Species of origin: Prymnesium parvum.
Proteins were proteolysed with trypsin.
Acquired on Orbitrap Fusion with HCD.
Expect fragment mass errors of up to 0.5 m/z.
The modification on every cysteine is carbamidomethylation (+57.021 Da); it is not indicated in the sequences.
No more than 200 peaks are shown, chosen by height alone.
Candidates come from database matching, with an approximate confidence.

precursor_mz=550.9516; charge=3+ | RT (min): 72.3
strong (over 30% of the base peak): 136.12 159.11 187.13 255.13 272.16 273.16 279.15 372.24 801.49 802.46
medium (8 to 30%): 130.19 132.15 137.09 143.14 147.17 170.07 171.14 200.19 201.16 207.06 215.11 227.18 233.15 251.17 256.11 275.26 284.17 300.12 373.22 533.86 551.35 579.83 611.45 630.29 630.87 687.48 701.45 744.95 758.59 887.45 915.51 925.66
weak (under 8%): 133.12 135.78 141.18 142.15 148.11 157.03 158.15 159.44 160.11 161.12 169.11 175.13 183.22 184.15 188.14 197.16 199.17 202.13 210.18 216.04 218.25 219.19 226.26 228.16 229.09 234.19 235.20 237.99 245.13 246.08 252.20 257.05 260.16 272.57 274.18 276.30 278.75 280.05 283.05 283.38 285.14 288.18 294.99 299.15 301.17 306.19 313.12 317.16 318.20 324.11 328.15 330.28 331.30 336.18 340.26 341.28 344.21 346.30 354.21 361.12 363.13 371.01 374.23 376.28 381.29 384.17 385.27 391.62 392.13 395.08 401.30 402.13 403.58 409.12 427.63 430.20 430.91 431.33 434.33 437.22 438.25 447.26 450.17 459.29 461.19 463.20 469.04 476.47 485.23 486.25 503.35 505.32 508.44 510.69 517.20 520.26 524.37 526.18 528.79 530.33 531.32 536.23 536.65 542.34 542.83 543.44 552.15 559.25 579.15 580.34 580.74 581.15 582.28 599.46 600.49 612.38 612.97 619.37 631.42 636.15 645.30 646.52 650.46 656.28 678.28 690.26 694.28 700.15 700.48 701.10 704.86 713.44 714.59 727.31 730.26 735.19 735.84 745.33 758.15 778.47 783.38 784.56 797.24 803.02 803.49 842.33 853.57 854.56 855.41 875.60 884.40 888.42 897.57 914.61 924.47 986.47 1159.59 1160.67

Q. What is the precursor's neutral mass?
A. Subtract 1.00728 from the m/z and multiply the result by 3: 1649.833 Da.

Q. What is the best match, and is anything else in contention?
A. YDLTSFAAHDALAKK
Assignment confidence: very high
Competing matches: nothing close

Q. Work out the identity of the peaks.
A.
imm. Y: 136.12
y1: 147.17
a2: 251.17
y2: 275.26
b2: 279.15
y3: 346.30
y4: 459.29
y5: 530.33
y11++: 579.83
y12++: 630.29
b6: 727.31
y8: 853.57

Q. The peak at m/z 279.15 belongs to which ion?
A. For m/z 279.15, the assignment is b2: the first 2 residues (YD), charge 1+.

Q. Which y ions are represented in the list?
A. y1, y2, y3, y4, y5, y8, y11 and y12.

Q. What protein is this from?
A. Uncharacterized protein (AB1Y20_009329, A0AB34K0E6), residues 101 to 115.

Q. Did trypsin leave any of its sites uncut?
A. The peptide has 1, after K14.